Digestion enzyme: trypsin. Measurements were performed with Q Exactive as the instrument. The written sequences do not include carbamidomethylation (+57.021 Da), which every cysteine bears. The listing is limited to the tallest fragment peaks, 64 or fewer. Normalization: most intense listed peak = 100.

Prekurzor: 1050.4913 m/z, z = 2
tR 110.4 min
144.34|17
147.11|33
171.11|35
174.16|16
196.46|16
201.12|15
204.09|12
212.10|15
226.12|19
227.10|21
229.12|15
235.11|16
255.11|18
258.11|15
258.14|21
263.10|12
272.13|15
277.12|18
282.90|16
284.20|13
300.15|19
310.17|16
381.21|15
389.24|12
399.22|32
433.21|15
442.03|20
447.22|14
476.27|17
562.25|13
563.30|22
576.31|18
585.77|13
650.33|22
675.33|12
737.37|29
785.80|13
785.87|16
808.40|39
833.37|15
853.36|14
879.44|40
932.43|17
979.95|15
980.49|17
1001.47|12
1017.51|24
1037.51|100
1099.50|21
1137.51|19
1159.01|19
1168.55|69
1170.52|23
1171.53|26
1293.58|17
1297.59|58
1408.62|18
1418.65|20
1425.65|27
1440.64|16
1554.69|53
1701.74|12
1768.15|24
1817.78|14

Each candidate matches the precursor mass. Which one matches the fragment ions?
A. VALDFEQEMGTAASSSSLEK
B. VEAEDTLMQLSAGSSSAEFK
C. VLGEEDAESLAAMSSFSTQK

A, sequence VALDFEQEMGTAASSSSLEK. Ion types: b and y; matched: 20 for A, 3 for B and 3 for C.

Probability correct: 0.99
Marked peaks:
ion	m/z
y1	147.11
y3	389.24
y4	476.27
y5	563.30
y6	650.33
y7	737.37
y8	808.40
y9	879.44
y10	980.49
y11	1037.51
y12	1168.55
y13	1297.59
y14	1425.65
y15	1554.69
y16	1701.74
b2	171.11
b3	284.20
b4	399.22
b6	675.33
b8	932.43
y2-H2O	258.14
y14-NH3	1408.62
b4-H2O	381.21
int. SL	201.12
int. LD	229.12
int. DF-CO	235.11
int. EQ	258.11
int. DF	263.10
int. FE	277.12
int. ALD	300.15
int. ALDF	447.22